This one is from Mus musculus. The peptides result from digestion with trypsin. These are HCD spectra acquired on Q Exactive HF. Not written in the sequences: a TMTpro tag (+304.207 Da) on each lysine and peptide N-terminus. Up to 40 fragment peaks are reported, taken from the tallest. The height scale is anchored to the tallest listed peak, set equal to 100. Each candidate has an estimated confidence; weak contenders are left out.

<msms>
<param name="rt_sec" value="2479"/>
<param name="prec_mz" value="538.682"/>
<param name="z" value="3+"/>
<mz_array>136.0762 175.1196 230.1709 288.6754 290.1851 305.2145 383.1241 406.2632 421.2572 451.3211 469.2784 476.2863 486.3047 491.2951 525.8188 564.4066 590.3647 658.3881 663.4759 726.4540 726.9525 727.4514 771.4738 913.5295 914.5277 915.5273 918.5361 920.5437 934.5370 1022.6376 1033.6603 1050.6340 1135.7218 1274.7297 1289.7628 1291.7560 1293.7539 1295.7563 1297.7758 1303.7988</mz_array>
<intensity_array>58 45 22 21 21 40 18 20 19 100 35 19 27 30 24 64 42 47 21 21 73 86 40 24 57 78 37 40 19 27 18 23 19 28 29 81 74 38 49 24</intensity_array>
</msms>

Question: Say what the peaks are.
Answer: {"Y immonium": 136.0762, "b2++": 288.6754, "intact tag": 305.2145, "y1": 451.3211, "b5++": 476.2863, "b6++": 525.8188, "y2": 564.4066, "b3-NH3": 658.3881, "y3": 663.4759, "b4-NH3": 771.4738, "b5-NH3": 934.5370, "a6": 1022.6376, "b6": 1050.6340}

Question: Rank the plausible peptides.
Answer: DRVLYVLK - 0.99

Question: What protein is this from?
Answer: Acyl carrier protein, mitochondrial (Ndufab1, Q9CR21), residues 81 to 88.